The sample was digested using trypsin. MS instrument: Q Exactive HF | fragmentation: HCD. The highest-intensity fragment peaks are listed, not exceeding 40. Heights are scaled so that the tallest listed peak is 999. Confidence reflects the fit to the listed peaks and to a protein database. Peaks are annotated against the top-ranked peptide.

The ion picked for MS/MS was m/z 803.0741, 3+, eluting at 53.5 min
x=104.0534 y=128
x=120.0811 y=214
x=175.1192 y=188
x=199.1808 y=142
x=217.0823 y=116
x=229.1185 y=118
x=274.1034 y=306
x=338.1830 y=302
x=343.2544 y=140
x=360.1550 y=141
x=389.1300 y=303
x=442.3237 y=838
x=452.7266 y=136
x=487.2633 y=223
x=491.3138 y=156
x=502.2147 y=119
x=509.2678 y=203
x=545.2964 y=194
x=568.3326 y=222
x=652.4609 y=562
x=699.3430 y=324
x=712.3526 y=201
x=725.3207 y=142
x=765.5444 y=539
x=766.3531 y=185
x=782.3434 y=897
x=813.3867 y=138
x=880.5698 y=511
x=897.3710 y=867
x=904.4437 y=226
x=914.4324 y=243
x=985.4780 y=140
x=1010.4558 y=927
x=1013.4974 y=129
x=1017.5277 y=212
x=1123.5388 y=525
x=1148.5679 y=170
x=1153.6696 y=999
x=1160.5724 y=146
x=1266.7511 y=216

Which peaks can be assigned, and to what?
y1 175.1192
y5 487.2633
y7 699.3430
y8 813.3867
y9 914.4324
y10 1013.4974
y11 1160.5724
b3 545.2964
b6 904.4437
b7 1017.5277
b8 1148.5679
internal-PFD 360.1550
imm M 104.0534
imm F 120.0811

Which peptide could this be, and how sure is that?
[TMT6plex]-PAM[Oxidation]PFDLMVFVTNPDGSPAR
Confidence: good, 85%
Next best: [TMT6plex]-P[Oxidation]AMPFDLMVFVTNPDGSPAR - speculative, 15%